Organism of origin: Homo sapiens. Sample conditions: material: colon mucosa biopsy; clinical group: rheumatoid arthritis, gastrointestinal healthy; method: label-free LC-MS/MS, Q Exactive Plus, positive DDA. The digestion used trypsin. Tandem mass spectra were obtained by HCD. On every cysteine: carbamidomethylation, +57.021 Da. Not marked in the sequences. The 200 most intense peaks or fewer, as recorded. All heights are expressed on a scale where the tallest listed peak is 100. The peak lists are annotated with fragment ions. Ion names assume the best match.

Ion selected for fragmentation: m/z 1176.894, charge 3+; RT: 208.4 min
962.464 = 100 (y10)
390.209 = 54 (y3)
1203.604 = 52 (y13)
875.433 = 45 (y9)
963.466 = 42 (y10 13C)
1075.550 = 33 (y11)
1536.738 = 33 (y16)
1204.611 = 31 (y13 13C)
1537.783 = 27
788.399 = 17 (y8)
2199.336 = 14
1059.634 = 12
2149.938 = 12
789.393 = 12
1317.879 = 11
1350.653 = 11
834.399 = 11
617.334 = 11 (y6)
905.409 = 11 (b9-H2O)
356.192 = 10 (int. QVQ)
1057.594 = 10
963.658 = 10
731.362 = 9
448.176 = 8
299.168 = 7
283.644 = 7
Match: MTGGLQTYASDQVQNN[Deamidated]GLIDAFGALSSGNGAVSQR
Estimated probability: 45%
Other possibilities: MTGGLQTYASDQVQNNGLIDAFGALSSGNGAVSQR via the M+1 peak, 20%; MTGGLQTYASDQVQN[Deamidated]NGLIDAFGALSSGNGAVSQR, 10%; MTGGLQTYASDQVQ[Deamidated]NNGLIDAFGALSSGNGAVSQR, 5%; other, 20%
Neutral mass: 3527.660 Da